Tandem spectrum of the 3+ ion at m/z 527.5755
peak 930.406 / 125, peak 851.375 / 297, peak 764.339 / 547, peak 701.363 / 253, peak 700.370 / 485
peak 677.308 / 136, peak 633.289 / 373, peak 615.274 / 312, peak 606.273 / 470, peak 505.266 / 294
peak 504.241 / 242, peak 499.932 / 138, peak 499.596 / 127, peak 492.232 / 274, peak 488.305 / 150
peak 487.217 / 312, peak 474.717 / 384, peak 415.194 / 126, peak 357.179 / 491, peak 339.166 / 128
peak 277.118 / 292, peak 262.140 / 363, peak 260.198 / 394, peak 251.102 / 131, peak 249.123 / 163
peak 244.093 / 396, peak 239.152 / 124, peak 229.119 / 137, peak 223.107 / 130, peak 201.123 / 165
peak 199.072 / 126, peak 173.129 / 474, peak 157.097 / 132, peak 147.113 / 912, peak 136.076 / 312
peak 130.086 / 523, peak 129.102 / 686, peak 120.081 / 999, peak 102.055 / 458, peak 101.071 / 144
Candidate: QDLFEPSSANTEDK (confidence 99%)
PTMs: none
Formula: C66H101N17O28
Calculated monoisotopic mass: 1579.7002 Da
Precursor error: +2.8 ppm
Share of listed intensity explained: 72%
Bonds covered: 11 of 13
Order not shown by the fragments: Q1-D2, T11-E12
Interpreted peaks: immonium F at 120.081, y1 at 147.113, y1-18 at 129.102, y7 at 764.339, y1-17 at 130.086, b3 at 357.179, y5 at 606.273, immonium E at 102.055, b2 at 244.093, y9^2+ at 474.717, b5 at 633.289, y2 at 262.140, b4-17 at 487.217, b5-18 at 615.274, y8 at 851.375, internal FE at 277.118, y4 at 492.232, b4 at 504.241, internal DL-28 at 201.123, internal FE-28 at 249.123, a1 at 101.071, internal DL at 229.119, y6 at 677.308, b3-18 at 339.166

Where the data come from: The sample was prepared from Homo sapiens. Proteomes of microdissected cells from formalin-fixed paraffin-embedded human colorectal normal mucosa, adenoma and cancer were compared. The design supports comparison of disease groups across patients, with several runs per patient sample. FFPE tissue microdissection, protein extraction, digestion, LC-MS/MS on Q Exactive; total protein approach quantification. The sample: material: colorectal tissue, microdissected cells (FFPE); clinical group: cancer. The protease used was trypsin. How were the ions fragmented? By HCD.